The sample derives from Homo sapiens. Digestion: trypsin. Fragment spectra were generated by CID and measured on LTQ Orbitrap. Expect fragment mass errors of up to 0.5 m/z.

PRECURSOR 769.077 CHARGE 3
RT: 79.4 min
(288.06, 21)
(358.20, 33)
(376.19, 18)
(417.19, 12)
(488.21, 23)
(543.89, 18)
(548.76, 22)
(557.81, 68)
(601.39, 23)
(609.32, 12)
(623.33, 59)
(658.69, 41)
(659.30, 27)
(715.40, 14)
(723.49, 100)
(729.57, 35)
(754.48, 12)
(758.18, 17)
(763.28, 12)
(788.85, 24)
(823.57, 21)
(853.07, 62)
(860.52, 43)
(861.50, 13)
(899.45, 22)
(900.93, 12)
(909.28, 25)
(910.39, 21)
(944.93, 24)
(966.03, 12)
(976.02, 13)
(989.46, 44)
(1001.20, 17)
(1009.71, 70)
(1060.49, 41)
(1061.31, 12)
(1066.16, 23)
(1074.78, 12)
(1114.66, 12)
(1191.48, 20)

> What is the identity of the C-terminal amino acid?
Arginine (R).

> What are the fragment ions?
288.06 y2
358.20 a1 or b4^2
417.19 y3
488.21 y4
557.81 b8^2
601.39 y5
623.33 b9^2
658.69 b10^2
715.40 b4
723.49 b11^2
729.57 y6
763.28 prec-H2O^3
788.85 b12^2
853.07 b13^2
860.52 y7
861.50 y7 iso1
899.45 b6
900.93 b14-NH3^2 or b14-H2O^2
909.28 b14^2
944.93 b15^2
989.46 y8
1009.71 b16^2
1060.49 y9
1061.31 y9 iso1
1066.16 b17^2
1114.66 b8
1191.48 y10

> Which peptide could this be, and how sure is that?
* (tmt)-RLTDLASQMAEMQLAELR: 0.99